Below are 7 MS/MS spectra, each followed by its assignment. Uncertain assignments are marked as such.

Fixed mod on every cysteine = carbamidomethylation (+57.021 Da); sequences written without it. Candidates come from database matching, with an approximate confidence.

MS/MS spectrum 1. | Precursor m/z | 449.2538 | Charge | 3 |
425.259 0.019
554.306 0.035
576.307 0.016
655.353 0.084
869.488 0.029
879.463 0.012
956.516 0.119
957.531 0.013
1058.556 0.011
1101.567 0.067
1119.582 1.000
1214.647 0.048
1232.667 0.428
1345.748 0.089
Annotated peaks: 425.259 y3, 554.306 y4, 655.353 y5, 869.488 y6, 956.516 y7, 1058.556 b8, 1101.567 y8-H2O, 1119.582 y8, 1214.647 y9-H2O, 1232.667 y9, 1345.748 p
Proposed sequence: ILYSK(hib)TEHLR
ID confidence: 90%

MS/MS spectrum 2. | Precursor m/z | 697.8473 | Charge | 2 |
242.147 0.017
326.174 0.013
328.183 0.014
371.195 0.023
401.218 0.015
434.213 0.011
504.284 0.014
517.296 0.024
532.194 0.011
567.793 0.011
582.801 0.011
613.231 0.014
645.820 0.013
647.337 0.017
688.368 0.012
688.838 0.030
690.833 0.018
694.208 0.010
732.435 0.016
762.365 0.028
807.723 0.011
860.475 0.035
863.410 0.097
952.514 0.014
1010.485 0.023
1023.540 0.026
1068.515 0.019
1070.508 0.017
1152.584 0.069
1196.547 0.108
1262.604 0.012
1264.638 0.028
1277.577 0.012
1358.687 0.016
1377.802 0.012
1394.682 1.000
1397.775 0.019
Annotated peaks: 328.183 b3, 647.337 y4, 688.838 p-H2O++, 762.365 y5, 863.410 y6, 1010.485 y7, 1196.547 y9, 1394.682 p
Proposed sequence: VVEGFTDEEK(hib)R
ID confidence: 90%

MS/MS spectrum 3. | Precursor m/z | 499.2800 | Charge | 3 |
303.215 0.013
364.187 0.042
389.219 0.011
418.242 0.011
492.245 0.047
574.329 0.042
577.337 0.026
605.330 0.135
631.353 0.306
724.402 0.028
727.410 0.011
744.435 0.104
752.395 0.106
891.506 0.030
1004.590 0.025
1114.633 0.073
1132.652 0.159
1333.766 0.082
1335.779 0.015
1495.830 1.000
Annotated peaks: 303.215 y2, 364.187 b2, 389.219 QIF internal, 418.242 y3, 492.245 b3, 574.329 y5, 577.337 a4, 605.330 b4, 631.353 y6, 724.402 a5, 727.410 y7-NH3, 744.435 y7, 752.395 b5, 891.506 y8, 1004.590 y9, 1114.633 y10-H2O, 1132.652 y10, 1495.830 p
Proposed sequence: YK(lac)QIFLGGVDKR
ID confidence: 80%

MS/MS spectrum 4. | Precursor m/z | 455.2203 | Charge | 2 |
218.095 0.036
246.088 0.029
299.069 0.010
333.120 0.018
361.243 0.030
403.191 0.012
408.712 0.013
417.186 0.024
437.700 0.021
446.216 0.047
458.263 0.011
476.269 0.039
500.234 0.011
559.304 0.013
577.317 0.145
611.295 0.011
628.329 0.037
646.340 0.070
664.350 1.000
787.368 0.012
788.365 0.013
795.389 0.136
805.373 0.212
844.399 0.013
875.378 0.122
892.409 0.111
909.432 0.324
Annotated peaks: 218.095 a2, 246.088 b2, 333.120 b3, 361.243 y2, 446.216 p-H2O++, 458.263 y3-H2O, 476.269 y3, 559.304 y4-H2O, 577.317 y4, 646.340 y5-H2O, 664.350 y5, 795.389 y6, 909.432 p
Proposed sequence: NMSTDK(hib)K
ID confidence: 80%
Close rivals: NMSTDKK(hib) - 10%
Too few site-determining ions to place the modification firmly.

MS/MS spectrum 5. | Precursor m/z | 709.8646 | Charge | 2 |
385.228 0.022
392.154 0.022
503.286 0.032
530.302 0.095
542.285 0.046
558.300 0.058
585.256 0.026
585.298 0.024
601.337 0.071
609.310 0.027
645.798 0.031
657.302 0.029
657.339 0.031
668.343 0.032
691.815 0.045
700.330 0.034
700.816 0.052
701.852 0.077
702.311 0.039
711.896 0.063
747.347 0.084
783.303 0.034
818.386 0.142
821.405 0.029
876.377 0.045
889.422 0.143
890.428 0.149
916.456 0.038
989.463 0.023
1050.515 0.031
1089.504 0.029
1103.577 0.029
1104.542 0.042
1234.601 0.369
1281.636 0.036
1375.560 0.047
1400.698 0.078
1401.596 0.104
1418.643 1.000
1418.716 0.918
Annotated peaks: 503.286 y5, 530.302 b4, 601.337 b5, 747.347 y7, 818.386 y8, 889.422 y9, 890.428 y9 isotope, 916.456 b8, 1103.577 y10, 1234.601 y11, 1418.716 p
Proposed sequence: AIMK(hib)AADEVAEGK
ID confidence: 90%

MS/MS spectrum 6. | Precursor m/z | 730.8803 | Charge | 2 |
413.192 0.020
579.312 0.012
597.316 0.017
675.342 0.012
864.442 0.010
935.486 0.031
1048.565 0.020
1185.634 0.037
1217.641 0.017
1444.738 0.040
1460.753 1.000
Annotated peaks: 413.192 b4, 579.312 y4, 597.316 b6, 864.442 y7, 935.486 y8, 1048.565 y9, 1185.634 y10, 1460.753 p
Proposed sequence: GFAHLAGLDK(hib)MSK
ID confidence: 40%

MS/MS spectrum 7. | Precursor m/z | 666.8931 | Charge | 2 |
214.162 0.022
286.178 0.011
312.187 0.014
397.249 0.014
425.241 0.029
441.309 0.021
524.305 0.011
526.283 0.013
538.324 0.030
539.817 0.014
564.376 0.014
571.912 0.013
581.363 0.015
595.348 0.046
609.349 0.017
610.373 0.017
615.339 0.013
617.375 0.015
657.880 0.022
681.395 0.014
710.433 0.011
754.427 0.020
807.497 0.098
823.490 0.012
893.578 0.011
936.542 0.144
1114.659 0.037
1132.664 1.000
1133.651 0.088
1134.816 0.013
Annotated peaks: 286.178 AK(hib) internal, 397.249 b4, 425.241 VPVE internal, 524.305 y3, 526.283 b5, 538.324 PVEVL internal, 595.348 y4, 657.880 p-H2O++, 807.497 y6, 936.542 y7, 1114.659 y9-H2O, 1132.664 y9
Proposed sequence: TVPVEVLAK(hib)YK
ID confidence: 85%
Close rivals: TVPVEVLAKYK(hib) - 5%
Too few site-determining ions to place the modification firmly.

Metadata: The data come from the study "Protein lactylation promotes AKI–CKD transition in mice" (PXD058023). This one is from Mus musculus. The peptides come from proteins digested with trypsin. The mass spectrometer was timsTOF Pro. Note that fragments of known charge are reported as if singly charged.